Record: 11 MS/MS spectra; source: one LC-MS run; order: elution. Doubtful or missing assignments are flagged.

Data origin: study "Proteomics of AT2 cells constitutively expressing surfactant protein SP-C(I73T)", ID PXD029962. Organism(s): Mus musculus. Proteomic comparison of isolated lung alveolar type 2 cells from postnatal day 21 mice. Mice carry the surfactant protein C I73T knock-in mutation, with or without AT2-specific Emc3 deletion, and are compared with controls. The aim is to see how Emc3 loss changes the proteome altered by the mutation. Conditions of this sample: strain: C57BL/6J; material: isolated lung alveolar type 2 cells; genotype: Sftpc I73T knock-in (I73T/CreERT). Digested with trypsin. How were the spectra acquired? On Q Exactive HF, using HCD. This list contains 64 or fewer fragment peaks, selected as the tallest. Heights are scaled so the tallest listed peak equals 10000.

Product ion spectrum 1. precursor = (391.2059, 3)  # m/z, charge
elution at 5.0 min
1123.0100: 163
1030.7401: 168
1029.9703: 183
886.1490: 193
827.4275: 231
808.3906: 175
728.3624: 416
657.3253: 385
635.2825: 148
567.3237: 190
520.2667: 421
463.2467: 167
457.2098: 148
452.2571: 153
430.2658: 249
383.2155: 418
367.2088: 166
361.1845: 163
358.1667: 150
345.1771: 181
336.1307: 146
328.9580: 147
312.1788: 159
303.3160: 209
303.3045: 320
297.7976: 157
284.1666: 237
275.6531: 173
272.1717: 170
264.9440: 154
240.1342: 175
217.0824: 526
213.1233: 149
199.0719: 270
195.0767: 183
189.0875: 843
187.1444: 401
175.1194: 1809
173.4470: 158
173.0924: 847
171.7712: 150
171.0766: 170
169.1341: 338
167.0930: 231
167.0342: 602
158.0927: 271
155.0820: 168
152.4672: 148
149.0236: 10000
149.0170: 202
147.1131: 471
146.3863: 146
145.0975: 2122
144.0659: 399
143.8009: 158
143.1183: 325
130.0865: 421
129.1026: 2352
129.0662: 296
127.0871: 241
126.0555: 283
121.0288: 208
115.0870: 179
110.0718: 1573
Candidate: TATAVAHC(cam)K(cam)R
Confidence: 0.60
Other possibilities: TATAVAH(cam)C(cam)KR [0.15]
Too few site-determining ions to place the modification firmly.
Interpreted peaks, assuming the first: immonium H = 110.0718, a2 = 145.0975, b2-H2O = 155.0820, y1-NH3 = 158.0927, b2 = 173.0924, y1 = 175.1194, b4 = 345.1771, y3 = 520.2667, y4 = 657.3253, y5 = 728.3624, y6 = 827.4275

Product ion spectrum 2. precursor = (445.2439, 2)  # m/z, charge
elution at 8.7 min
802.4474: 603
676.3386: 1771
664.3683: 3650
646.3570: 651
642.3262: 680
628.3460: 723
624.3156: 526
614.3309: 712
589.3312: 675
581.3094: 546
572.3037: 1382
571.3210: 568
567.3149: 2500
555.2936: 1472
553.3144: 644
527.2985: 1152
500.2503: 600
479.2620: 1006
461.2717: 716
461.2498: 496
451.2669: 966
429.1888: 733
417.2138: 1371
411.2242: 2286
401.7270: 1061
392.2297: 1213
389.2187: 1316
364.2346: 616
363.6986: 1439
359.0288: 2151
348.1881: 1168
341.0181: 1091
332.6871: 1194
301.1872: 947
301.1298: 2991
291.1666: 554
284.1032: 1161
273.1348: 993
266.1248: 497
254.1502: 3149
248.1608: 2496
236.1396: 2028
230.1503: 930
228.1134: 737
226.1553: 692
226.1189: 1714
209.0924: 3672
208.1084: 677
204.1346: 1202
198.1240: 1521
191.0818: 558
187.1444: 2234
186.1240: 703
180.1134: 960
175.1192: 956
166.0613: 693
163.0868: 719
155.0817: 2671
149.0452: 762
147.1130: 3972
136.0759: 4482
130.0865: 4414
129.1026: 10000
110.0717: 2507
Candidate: N(-nh3)KPGVYTK
Confidence: 0.75
Interpreted peaks: y1-H2O = 129.1026, y1-NH3 = 130.0865, immonium Y = 136.0759, y1 = 147.1130, a2 = 198.1240, b2-H2O = 208.1084, b2-NH3 = 209.0924, b2 = 226.1189, y2-H2O = 230.1503, y2 = 248.1608, int PGV = 254.1502, y6++ = 332.6871, y3 = 411.2242, int PGVY = 417.2138, a5 = 451.2669, b5-H2O = 461.2498, b5 = 479.2620, y5 = 567.3149, a6 = 614.3309, b6-H2O = 624.3156, b6 = 642.3262, y6-H2O = 646.3570, y6 = 664.3683

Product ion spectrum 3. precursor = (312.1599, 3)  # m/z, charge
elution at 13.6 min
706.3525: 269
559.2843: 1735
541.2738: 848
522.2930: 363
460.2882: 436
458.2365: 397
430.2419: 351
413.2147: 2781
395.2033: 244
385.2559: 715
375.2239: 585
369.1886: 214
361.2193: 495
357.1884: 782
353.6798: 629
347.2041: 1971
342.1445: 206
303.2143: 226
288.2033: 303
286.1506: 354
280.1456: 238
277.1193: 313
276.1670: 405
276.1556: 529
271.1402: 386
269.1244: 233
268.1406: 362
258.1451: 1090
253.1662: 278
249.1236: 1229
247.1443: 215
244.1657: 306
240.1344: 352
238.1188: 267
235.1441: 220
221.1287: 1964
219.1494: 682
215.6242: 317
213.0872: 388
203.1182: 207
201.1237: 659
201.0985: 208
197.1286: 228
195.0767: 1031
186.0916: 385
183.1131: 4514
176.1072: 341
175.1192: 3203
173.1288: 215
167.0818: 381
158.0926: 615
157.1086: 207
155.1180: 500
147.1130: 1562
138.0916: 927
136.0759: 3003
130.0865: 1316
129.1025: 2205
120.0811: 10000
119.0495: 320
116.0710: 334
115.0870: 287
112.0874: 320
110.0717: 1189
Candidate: EVFET(-h2o)ATR
Confidence: 0.90
PTMs: dehydration on T5
Calculated monoisotopic mass: 933.4556 Da
Share of listed intensity explained: 50%
Cleavages seen: 6 of 7
Interpreted peaks: immonium R-NH3 = 112.0874, immonium F = 120.0811, y1-H2O = 157.1086, y1-NH3 = 158.0926, y1 = 175.1192, int ET(-h2o)-H2O = 195.0767, a2 = 201.1237, int ET(-h2o) = 213.0872, y4++ = 215.6242, int VF-CO = 219.1494, int VF = 247.1443, int FE-CO = 249.1236, y5-H2O++ = 271.1402, y2 = 276.1670, int FE = 277.1193, y5++ = 280.1456, y3 = 347.2041, y6++ = 353.6798, y4-NH3 = 413.2147, y4 = 430.2419, y5-H2O = 541.2738, y5 = 559.2843, y6 = 706.3525

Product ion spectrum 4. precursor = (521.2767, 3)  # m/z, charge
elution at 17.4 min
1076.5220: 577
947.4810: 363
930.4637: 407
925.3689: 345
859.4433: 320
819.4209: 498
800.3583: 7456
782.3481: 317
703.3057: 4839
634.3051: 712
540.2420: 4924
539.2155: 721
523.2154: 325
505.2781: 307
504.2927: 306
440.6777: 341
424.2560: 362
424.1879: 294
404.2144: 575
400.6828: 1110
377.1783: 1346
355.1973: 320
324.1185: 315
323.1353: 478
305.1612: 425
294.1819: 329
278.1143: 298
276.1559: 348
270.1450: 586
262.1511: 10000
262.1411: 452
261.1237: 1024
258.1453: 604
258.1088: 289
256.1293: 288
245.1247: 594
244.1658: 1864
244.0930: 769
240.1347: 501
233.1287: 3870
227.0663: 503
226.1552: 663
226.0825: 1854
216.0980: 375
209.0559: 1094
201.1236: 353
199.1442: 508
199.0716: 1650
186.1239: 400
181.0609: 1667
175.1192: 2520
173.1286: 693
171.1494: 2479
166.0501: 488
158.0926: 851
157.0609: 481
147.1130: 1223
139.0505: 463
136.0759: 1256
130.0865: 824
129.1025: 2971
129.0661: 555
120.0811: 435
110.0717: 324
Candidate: VVSSIEQK(cam)TEGAEK
Confidence: 0.40
Interpreted peaks: y1-H2O = 129.1025, y1-NH3 = 130.0865, y1 = 147.1130, a2 = 171.1494, b2 = 199.1442, y2-H2O = 258.1453, y2 = 276.1559, b4-H2O = 355.1973, y4 = 404.2144, y6 = 634.3051, y7 = 819.4209, y8 = 947.4810, y9 = 1076.5220

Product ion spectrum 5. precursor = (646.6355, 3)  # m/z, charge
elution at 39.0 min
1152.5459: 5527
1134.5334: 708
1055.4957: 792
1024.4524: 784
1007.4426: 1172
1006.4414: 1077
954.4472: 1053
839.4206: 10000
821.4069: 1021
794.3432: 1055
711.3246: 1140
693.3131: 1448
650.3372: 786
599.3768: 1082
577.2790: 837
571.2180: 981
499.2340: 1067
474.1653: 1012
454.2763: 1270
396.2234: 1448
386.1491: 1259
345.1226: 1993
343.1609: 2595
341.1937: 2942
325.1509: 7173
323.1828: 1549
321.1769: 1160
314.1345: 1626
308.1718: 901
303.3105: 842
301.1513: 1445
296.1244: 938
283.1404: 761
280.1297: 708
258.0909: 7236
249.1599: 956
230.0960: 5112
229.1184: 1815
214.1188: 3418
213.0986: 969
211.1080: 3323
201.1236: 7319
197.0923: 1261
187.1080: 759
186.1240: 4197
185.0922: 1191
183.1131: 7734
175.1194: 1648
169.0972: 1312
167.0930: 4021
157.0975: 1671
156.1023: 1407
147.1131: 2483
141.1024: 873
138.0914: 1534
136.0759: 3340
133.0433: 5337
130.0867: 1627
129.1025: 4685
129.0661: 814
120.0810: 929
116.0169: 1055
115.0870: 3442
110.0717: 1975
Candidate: EVNVSPC(cam)PTDPC(cam)QLH(cam)K
Confidence: 0.90
PTMs: carbamidomethylation on C7, carbamidomethylation on C12 and carbamidomethylation on H15
Calculated monoisotopic mass: 1936.8771 Da
Share of listed intensity explained: 52%
Cleavages seen: 9 of 15
Interpreted peaks: immonium H = 110.0717, y1-H2O = 129.1025, y1-NH3 = 130.0867, immonium C(cam) = 133.0433, y1 = 147.1131, a2 = 201.1236, b2-H2O = 211.1080, b2 = 229.1184, int NVS-H2O = 283.1404, int PTD-H2O = 296.1244, int NVS = 301.1513, int PTD = 314.1345, y2-H2O = 323.1828, b3-H2O = 325.1509, y2 = 341.1937, b3 = 343.1609, int SPC(cam) = 345.1226, int PC(cam)Q = 386.1491, y3 = 454.2763, int C(cam)PTD = 474.1653, int PC(cam)QL = 499.2340, int PC(cam)PTD = 571.2180, int PC(cam)QLH(cam) = 693.3131, y6 = 839.4206, y7 = 954.4472, y8 = 1055.4957, y9-H2O = 1134.5334, y9 = 1152.5459

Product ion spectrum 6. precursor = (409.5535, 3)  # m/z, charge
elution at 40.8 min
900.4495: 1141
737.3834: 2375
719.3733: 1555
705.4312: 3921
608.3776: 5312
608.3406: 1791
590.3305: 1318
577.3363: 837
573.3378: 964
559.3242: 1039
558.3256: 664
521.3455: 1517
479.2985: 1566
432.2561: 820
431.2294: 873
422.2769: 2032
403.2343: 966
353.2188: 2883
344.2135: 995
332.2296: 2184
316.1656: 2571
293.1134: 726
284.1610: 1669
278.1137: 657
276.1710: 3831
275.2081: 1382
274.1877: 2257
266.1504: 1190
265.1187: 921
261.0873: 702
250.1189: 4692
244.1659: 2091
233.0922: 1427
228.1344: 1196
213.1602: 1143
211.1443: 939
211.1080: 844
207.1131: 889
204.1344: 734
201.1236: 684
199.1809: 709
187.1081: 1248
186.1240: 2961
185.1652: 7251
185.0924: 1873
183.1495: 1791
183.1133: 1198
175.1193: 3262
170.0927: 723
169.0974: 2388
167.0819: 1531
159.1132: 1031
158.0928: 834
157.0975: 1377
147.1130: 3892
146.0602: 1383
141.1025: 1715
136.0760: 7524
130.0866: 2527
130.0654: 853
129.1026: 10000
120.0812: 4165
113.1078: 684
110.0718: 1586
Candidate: VINYEEFK(cam)K
Confidence: 0.65
Other possibilities: VINYEE(cam)FKK [0.10]
Too few site-determining ions to place the modification firmly.
Interpreted peaks, assuming the first: immonium F = 120.0812, y1-H2O = 129.1026, y1-NH3 = 130.0866, immonium Y = 136.0760, y1 = 147.1130, a2 = 185.1652, b2 = 213.1602, y2 = 332.2296, y3 = 479.2985, y4-H2O = 590.3305, y4 = 608.3406, y5-H2O = 719.3733, y5 = 737.3834, y6 = 900.4495

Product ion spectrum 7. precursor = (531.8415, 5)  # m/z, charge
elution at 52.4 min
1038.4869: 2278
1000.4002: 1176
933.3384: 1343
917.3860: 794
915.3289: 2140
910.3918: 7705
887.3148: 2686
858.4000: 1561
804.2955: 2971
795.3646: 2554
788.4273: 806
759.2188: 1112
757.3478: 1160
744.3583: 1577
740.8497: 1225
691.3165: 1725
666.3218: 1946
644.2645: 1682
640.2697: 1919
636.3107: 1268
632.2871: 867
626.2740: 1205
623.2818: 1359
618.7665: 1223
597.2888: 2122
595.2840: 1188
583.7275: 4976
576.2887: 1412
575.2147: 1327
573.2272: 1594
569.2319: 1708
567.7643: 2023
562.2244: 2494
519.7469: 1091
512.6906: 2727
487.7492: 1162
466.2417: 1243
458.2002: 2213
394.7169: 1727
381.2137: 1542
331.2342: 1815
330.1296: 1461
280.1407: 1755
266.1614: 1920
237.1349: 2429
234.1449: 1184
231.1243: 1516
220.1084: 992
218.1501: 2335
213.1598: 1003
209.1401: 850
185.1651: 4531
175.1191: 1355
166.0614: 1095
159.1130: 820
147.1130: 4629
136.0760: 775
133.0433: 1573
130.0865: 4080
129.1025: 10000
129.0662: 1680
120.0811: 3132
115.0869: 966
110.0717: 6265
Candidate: (carb)-VHKEC(cam)C(cam)HGDLLEC(cam)ADDRADLAK
Confidence: 0.15
Other possibilities: VHK(carb)EC(cam)C(cam)HGDLLEC(cam)ADDRADLAK [0.10]
Too few site-determining ions to place the modification firmly.
Interpreted peaks, assuming the first: immonium H = 110.0717, a1 = 115.0869, y1-H2O = 129.1025, y1-NH3 = 130.0865, immonium C(cam) = 133.0433, y1 = 147.1130, y2 = 218.1501, b2 = 280.1407, y3 = 331.2342, y7++ = 394.7169, int ADDR = 458.2002, y9++ = 487.7492, y10++ = 567.7643, b9-NH3++ = 575.2147, b9++ = 583.7275, y11-H2O++ = 623.2818, y11++ = 632.2871, b10++ = 640.2697, y7 = 788.4273

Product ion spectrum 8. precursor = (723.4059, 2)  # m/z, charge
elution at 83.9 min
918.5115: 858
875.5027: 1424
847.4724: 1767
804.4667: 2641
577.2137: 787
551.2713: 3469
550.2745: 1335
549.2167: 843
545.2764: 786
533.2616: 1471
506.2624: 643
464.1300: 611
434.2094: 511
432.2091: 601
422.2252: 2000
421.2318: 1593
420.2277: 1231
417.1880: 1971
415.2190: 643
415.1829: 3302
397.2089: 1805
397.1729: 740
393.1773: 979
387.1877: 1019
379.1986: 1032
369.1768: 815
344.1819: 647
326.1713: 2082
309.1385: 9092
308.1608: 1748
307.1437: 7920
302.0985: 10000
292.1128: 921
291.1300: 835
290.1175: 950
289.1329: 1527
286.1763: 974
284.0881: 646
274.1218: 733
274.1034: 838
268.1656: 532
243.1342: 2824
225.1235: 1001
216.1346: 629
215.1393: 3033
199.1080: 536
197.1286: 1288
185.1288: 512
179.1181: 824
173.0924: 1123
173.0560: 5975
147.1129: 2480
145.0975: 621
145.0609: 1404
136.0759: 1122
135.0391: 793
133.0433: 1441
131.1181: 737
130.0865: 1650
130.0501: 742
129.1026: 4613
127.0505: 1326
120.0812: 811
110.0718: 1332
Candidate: EITALAPSTMK(carb)IK
Confidence: 0.35
Interpreted peaks: y1-H2O = 129.1026, y1-NH3 = 130.0865, y1 = 147.1129, a2 = 215.1393, b2-H2O = 225.1235, b2 = 243.1342, b3-H2O = 326.1713, b3 = 344.1819, b4-H2O = 397.2089, b4 = 415.2190, y7 = 847.4724, y8 = 918.5115

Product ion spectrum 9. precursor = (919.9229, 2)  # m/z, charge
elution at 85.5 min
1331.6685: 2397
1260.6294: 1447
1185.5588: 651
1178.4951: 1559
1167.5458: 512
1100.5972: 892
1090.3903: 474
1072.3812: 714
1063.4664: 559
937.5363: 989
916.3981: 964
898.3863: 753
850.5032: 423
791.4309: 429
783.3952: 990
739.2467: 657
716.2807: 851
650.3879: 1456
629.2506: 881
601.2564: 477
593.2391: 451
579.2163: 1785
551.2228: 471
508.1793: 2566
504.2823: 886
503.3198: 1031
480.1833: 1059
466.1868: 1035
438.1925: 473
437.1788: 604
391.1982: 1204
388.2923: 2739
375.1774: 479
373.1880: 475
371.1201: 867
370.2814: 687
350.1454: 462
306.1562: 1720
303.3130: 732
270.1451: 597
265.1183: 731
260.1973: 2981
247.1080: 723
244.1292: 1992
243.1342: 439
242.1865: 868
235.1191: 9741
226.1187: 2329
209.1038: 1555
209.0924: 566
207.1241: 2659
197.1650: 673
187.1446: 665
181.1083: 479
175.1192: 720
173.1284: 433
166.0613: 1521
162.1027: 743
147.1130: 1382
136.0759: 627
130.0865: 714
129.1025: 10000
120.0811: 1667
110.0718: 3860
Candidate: (carb)-DDPHAC(cam)YSTVFDKLK
Confidence: 0.90
PTMs: carbamylation on the N-terminus and carbamidomethylation on C6
Calculated monoisotopic mass: 1837.8305 Da
Share of listed intensity explained: 59%
Cleavages seen: 13 of 14
Interpreted peaks: immonium H = 110.0718, immonium F = 120.0811, y1-H2O = 129.1025, y1-NH3 = 130.0865, immonium Y = 136.0759, y1 = 147.1130, y2-H2O = 242.1865, y2 = 260.1973, int PHA = 306.1562, int DPH = 350.1454, y3-H2O = 370.2814, b3 = 371.1201, y3 = 388.2923, int FDK = 391.1982, int PHAC(cam) = 466.1868, a4 = 480.1833, y4 = 503.3198, int FDKL = 504.2823, b4 = 508.1793, a5 = 551.2228, b5 = 579.2163, int PHAC(cam)Y = 629.2506, y5 = 650.3879, int PHAC(cam)YS = 716.2807, b6 = 739.2467, y13++ = 783.3952, y7 = 850.5032, y8 = 937.5363, b9-H2O = 1072.3812, b9 = 1090.3903, y9 = 1100.5972, y10 = 1260.6294, y11 = 1331.6685

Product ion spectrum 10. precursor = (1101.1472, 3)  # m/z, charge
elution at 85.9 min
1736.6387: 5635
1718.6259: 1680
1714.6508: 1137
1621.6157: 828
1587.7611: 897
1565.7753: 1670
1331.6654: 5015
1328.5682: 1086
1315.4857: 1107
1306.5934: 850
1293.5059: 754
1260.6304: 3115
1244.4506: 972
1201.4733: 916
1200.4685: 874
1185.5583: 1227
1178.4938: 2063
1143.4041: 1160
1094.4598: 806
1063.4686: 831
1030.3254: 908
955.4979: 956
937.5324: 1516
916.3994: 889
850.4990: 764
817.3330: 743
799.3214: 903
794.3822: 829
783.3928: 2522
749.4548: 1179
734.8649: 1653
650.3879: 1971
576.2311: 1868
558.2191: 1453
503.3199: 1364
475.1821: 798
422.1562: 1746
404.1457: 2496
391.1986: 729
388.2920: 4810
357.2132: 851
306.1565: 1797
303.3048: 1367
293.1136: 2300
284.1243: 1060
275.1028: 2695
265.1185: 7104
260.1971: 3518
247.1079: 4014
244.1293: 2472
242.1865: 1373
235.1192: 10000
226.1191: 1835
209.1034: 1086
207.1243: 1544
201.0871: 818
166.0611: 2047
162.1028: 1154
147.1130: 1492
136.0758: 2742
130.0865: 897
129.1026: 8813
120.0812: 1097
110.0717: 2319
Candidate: EYEATLEEC(cam)C(cam)AKDDPHAC(cam)YSTVFDKLK with a sodium ion in place of a proton (+21.982 Da); the site is not settled
Confidence: 0.90
Interpreted peaks: immonium H = 110.0717, immonium F = 120.0812, y1-H2O = 129.1026, y1-NH3 = 130.0865, immonium Y = 136.0758, y1 = 147.1130, int EA = 201.0871, int PH-CO = 207.1243, int HA = 209.1034, int PH = 235.1192, y2-H2O = 242.1865, int KD = 244.1293, y2 = 260.1971, a2 = 265.1185, b2-H2O = 275.1028, b2 = 293.1136, int PHA = 306.1565, int DKL = 357.2132, y3 = 388.2920, int FDK = 391.1986, b3-H2O = 404.1457, b3 = 422.1562, b4-H2O = 475.1821, y4 = 503.3199, b5-H2O = 576.2311, y5 = 650.3879, y12++ = 734.8649, y6 = 749.4548, y13++ = 783.3928, y7 = 850.4990, y8 = 937.5324, y10 = 1260.6304, y11 = 1331.6654, y13 = 1565.7753, b13 = 1621.6157, b14-H2O = 1718.6259, b14 = 1736.6387

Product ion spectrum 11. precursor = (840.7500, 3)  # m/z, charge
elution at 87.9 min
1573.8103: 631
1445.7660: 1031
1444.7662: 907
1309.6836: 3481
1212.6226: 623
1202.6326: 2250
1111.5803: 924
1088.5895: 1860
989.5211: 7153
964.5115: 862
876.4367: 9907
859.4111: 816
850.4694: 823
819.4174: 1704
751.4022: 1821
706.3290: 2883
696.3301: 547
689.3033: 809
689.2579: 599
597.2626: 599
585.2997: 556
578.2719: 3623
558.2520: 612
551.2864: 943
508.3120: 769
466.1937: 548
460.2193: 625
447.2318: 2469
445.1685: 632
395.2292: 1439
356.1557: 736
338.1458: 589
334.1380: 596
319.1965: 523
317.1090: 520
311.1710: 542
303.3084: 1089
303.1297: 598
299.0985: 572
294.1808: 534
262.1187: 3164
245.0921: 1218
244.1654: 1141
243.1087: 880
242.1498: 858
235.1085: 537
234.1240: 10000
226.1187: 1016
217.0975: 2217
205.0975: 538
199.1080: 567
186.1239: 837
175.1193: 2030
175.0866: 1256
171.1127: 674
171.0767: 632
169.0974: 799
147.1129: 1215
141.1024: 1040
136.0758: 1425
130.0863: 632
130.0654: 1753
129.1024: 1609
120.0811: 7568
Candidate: NFSDNQLQEGK(cam)NVIGLQMGTNR
Confidence: 0.70
Interpreted peaks: immonium F = 120.0811, int IG = 171.1127, y1 = 175.1193, int FS-H2O = 217.0975, a2 = 234.1240, int FS = 235.1085, int QL = 242.1498, int NQ = 243.1087, b2-NH3 = 245.0921, b2 = 262.1187, int SDN-H2O = 299.0985, int SDN = 317.1090, int SDNQ = 445.1685, y4 = 447.2318, y5 = 578.2719, b6-NH3 = 689.2579, y6-NH3 = 689.3033, y6 = 706.3290, y7 = 819.4174, y8-NH3 = 859.4111, y8 = 876.4367, y9 = 989.5211, y10 = 1088.5895, y11 = 1202.6326, y13 = 1444.7662, y13 isotope = 1445.7660, y14 = 1573.8103